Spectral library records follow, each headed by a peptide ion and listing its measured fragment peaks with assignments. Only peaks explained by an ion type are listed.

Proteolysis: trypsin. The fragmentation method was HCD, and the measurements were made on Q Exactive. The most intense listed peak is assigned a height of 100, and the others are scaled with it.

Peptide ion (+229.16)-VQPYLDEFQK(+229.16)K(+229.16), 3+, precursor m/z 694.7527
101.0723 = 7 [Imm-Q]; 120.0821 = 24 [Imm-F]
136.0771 = 6 [Imm-Y]; 230.1723 = 100 [intact tag]
301.2465 = 20 [a1+]; 329.2416 = 30 [b1+]
376.2791 = 14 [y1+]; 429.3064 = 5 [a2+]
457.3013 = 31 [b2+]; 504.8383 = 8 [y4++]
569.3606 = 14 [y5++]; 683.4153 = 3 [y7++]
717.4186 = 4 [b4+]; 733.5399 = 4 [y2+]
813.4764 = 15 [y9++]; 868.5001 = 5 [y10-H2O++]
868.9949 = 8 [y10-NH3++]; 945.5302 = 9 [b6+]
1074.5815 = 3 [b7+]
Assignment confidence: very high, 99%

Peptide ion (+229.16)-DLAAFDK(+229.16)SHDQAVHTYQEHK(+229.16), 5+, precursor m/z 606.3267
101.0725 = 8 [Imm-Q]; 102.0563 = 6 [Imm-E]
110.0728 = 100 [Imm-H]; 120.0822 = 22 [Imm-F]
136.0771 = 11 [Imm-Y]; 230.1727 = 60 [intact tag]
253.0954 = 5 [int(HD)]; 257.1737 = 17 [y2++]
345.2001 = 7 [b1+]; 376.2794 = 50 [y1+]
458.2850 = 13 [b2+]; 513.3400 = 28 [y2+]
517.7830 = 6 [y6++]; 520.2851 = 29 [b10+++]
529.3221 = 13 [b3+]; 562.9716 = 18 [b11+++]
577.3062 = 6 [y7-H2O++]; 586.3108 = 6 [y7++]
586.6550 = 20 [b12+++]; 600.3629 = 14 [b4+]
610.3595 = 13 [b7++]; 619.6732 = 7 [b13+++]
642.3840 = 19 [y3+]; 653.8830 = 19 [b8++]
770.4382 = 11 [y4+]; 779.9230 = 15 [b10++]
862.4552 = 11 [b6+]; 879.4718 = 10 [b12++]
928.9995 = 8 [b13++]
Assignment confidence: high, 90%

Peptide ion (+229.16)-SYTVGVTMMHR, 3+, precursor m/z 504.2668
104.0543 = 10 [Imm-M]; 110.0728 = 53 [Imm-H]
112.0884 = 9 [Imm-R-NH3]; 136.0772 = 30 [Imm-Y]
157.0988 = 20 [int(VG)]; 158.0941 = 19 [y1-NH3+]
175.1208 = 100 [y1+]; 205.1028 = 9 [int(TM-CO)]
230.1725 = 78 [intact tag]; 233.0978 = 6 [int(TM)]
258.1477 = 8 [int(TVG)]; 269.1094 = 13 [int(MH)]
295.1541 = 18 [y2-NH3+]; 312.1809 = 17 [y2+]
317.2054 = 23 [b1+]; 426.1950 = 7 [y3-NH3+]
443.2227 = 33 [y3+]; 452.2747 = 15 [a2+]
480.2704 = 53 [b2+]; 553.3246 = 18 [a3+]
563.3088 = 33 [b3-H2O+]; 574.2646 = 25 [y4+]
581.3190 = 84 [b3+]; 652.3934 = 9 [a4+]
662.3752 = 7 [b4-H2O+]; 675.3131 = 52 [y5+]
680.3876 = 24 [b4+]; 737.4097 = 54 [b5+]
774.3810 = 7 [y6+]; 831.4019 = 20 [y7+]
Assignment confidence: very high, 99%

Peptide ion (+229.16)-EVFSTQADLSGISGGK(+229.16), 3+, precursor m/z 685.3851
101.0724 = 15 [Imm-Q]; 120.0822 = 31 [Imm-F]
145.0623 = 4 [int(SG)]; 201.1259 = 12 [int(LS)]
212.1057 = 6 [int(TQ-H2O)]; 230.1156 = 9 [int(TQ)]
230.1726 = 54 [intact tag]; 258.1472 = 9 [int(LSG)]
315.1326 = 6 [int(QAD)]; 331.2207 = 4 [a1+]
359.2164 = 16 [b1+]; 376.2797 = 23 [y1+]
430.2898 = 5 [a2+]; 433.3017 = 16 [y2+]
458.2859 = 33 [b2+]; 490.3235 = 50 [y3+]
559.3470 = 5 [y4-H2O+]; 577.3566 = 100 [y4+]
605.3554 = 37 [b3+]; 674.3777 = 16 [b4-H2O+]
690.4405 = 8 [y5+]; 692.3887 = 33 [b4+]
747.4648 = 22 [y6+]; 775.4277 = 17 [b5-H2O+]
793.4362 = 15 [b5+]; 834.4938 = 15 [y7+]
903.4818 = 4 [b6-H2O+]; 921.4961 = 12 [b6+]
992.5323 = 10 [b7+]; 1107.5599 = 34 [b8+]
Assignment confidence: very high, 99%